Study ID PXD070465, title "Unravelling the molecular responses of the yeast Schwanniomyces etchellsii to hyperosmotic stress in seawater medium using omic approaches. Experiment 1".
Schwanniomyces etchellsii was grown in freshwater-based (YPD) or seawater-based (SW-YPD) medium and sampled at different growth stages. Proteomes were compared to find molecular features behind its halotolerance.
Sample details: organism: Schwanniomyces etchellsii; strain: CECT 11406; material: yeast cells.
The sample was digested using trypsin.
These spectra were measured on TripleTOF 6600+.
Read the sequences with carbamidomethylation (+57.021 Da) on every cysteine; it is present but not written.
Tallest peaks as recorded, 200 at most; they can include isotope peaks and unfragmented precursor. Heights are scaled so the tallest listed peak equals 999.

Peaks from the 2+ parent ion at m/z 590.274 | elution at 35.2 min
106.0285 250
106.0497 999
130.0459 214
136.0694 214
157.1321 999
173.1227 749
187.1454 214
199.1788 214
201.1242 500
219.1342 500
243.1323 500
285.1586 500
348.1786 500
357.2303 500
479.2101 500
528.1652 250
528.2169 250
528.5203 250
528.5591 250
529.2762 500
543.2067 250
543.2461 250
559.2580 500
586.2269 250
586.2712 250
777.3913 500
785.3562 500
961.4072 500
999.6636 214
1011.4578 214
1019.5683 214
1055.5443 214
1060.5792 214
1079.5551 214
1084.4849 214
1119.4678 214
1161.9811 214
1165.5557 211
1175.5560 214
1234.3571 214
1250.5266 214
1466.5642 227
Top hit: GDMVNAIMELS, 99%
Modifications: none | Theoretical neutral mass: 1178.5311 Da | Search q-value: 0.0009 | Order not fixed by the main ion series: G1-V4, N5-I7
Ion assignments:
106.0497,y1
201.1242,y2-H2O
219.1342,y2
348.1786,y3
479.2101,y4
777.3913,y7
961.4072,b9